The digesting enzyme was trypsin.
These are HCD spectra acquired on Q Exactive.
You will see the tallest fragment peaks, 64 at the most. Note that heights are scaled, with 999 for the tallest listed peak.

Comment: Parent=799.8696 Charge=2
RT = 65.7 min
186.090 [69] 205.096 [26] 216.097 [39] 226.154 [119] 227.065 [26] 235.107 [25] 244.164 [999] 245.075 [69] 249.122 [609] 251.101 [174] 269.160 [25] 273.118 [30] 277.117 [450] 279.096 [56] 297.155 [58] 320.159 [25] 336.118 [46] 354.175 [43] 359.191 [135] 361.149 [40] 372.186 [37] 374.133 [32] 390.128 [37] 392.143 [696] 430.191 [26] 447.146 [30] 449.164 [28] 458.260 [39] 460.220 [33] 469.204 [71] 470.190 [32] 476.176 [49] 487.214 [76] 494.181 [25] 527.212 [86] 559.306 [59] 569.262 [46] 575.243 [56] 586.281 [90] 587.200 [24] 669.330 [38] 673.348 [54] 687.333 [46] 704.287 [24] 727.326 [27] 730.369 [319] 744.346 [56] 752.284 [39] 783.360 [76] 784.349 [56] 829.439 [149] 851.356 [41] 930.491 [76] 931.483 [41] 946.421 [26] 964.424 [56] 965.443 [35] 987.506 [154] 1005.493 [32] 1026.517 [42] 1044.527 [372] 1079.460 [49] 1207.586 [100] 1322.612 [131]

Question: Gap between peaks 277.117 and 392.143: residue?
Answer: The match is aspartate (D): gap 115.026, residue mass 115.027.

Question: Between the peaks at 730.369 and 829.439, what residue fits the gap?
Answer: For a gap of 99.070, the match is valine (V), with residue mass 99.068.

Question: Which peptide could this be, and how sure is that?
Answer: {"FEDYGGTVGNTVDPK": "very high"}

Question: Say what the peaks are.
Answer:
- 216.097: internal NT
- 226.154: y2-H2O
- 227.065: internal ED-H2O
- 244.164: y2
- 245.075: internal ED
- 249.122: a2
- 251.101: internal DY-CO
- 273.118: internal GNT
- 277.117: b2
- 279.096: internal DY
- 336.118: internal DYG
- 359.191: y3
- 372.186: internal TVGN
- 374.133: b3-H2O
- 392.143: b3
- 430.191: internal NTVD
- 458.260: y4
- 559.306: y5
- 673.348: y6
- 730.369: y7
- 752.284: b7-H2O
- 829.439: y8
- 851.356: b8-H2O
- 930.491: y9
- 987.506: y10
- 1026.517: y11-H2O
- 1044.527: y11
- 1207.586: y12
- 1322.612: y13

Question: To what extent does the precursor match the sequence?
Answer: The calculated value is m/z 799.8703, and the resulting error is -0.9 ppm.